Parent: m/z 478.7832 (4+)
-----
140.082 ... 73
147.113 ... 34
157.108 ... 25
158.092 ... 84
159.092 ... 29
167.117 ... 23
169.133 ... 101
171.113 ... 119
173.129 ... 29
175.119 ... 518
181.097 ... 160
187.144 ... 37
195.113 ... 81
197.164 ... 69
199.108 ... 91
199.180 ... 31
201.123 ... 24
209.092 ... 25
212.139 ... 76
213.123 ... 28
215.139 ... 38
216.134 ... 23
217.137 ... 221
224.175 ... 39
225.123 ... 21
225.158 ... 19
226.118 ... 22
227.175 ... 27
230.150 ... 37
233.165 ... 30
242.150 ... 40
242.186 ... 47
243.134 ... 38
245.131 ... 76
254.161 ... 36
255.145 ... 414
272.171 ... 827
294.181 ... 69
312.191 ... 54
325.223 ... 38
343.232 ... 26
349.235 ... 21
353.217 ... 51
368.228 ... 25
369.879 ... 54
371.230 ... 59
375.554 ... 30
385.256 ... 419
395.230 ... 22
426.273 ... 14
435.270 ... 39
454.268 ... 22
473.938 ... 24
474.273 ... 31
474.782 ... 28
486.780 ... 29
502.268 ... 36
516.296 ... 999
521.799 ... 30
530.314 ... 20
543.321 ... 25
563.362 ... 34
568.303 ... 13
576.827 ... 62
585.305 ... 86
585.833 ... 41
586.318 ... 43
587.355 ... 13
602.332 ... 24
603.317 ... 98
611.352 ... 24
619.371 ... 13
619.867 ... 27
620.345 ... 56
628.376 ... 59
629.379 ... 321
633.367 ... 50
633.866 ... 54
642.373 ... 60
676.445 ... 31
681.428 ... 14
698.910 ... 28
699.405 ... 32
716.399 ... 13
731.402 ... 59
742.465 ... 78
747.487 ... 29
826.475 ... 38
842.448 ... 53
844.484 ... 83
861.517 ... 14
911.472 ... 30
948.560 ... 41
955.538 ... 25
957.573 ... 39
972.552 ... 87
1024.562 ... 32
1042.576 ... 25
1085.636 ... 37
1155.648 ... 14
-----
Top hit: KLEMTKIQPTLLMIPR (0.99)
Modified residues: none; Monoisotopic mass: 1911.1049 Da; Precursor error: -0.7 ppm; Explained intensity: 76%; Cleavages seen: 11 of 15; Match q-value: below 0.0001; Source protein: Serpin family G member 1 (SERPING1, F7CZW9); Species: Equus caballus; Measured neutral mass: 1911.104 Da
Peak assignments:
mz,ion
157.108,y1-H2O
158.092,y1-NH3
171.113,PT-CO internal
175.119,y1
181.097,PT-H2O internal
187.144,TL-CO internal
199.108,PT internal
199.180,LL-CO internal
212.139,TK-H2O internal
215.139,TL internal
217.137,LM-CO internal
224.175,b2-H2O
225.123,LE-H2O internal
225.158,b2-NH3
226.118,QP internal
227.175,LL internal
230.150,TK internal
242.150,IQ internal
242.186,b2
243.134,LE internal
245.131,LM internal
254.161,y2-H2O
255.145,y2-NH3
272.171,y2
294.181,PTL-H2O internal
312.191,PTL internal
343.232,a3
353.217,b3-H2O
368.228,y3-NH3
371.230,b3
385.256,y3
474.273,a4
486.780,b8²⁺
502.268,b4
516.296,y4
576.827,b10-H2O²⁺
585.305,b5-H2O
585.833,b10²⁺
603.317,b5
629.379,y5
633.367,b11-H2O²⁺
633.866,b11-H2O²⁺ M+1
642.373,b11²⁺
698.910,b12²⁺
742.465,y6
972.552,b8

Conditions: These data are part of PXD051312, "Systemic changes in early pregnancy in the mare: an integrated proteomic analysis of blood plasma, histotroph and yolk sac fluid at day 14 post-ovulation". Origin (species): Equus caballus. Cleaved with trypsin. Fragmentation | HCD.